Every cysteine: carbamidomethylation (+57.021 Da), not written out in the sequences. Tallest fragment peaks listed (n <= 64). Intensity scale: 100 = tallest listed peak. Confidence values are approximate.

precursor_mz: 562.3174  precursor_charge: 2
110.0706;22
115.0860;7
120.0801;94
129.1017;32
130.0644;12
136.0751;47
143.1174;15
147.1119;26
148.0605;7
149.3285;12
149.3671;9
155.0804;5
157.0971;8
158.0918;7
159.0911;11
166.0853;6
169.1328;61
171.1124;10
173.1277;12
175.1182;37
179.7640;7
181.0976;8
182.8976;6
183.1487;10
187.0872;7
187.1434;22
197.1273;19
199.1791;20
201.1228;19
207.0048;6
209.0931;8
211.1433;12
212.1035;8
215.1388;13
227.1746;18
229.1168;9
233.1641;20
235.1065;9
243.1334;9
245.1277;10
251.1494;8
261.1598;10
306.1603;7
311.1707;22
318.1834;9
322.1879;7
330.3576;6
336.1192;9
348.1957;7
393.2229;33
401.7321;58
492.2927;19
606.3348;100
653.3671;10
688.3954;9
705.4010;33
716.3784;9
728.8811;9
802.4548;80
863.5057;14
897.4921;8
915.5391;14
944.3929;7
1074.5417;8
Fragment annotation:
m/z 120.0801: imm F
m/z 143.1174: int(VA-CO)
m/z 158.0918: y1-NH3
m/z 169.1328: int(PV-CO)
m/z 171.1124: int(VA)
m/z 175.1182: y1
m/z 181.0976: a2
m/z 183.1487: int(PL-CO)
m/z 197.1273: int(PV)
m/z 209.0931: b2
m/z 211.1433: int(PL)
m/z 311.1707: int(PVN)
m/z 318.1834: int(VAF)
m/z 322.1879: y2
m/z 393.2229: y3
m/z 401.7321: y7++
m/z 492.2927: y4
m/z 606.3348: y5
m/z 705.4010: y6
m/z 802.4548: b8
m/z 915.5391: y8
Interpretation: (pyro)-QPLPVNVAFR (prob. 99%)
PTMs: cyclisation to pyroglutamate on the N-terminus
Precursor error: +1.5 ppm
Explained intensity: 56%
Bond coverage: 8 of 9

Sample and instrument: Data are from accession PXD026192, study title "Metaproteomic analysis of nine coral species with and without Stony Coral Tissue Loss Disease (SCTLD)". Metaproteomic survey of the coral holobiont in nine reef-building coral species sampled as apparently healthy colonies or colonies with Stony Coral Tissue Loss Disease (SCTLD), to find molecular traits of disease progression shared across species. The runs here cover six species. Sample conditions: organism: Dichocoenia stokesii; material: coral nubbin (tissue with skeleton). Cleavage enzyme: trypsin. Acquisition was done on Orbitrap Fusion Lumos.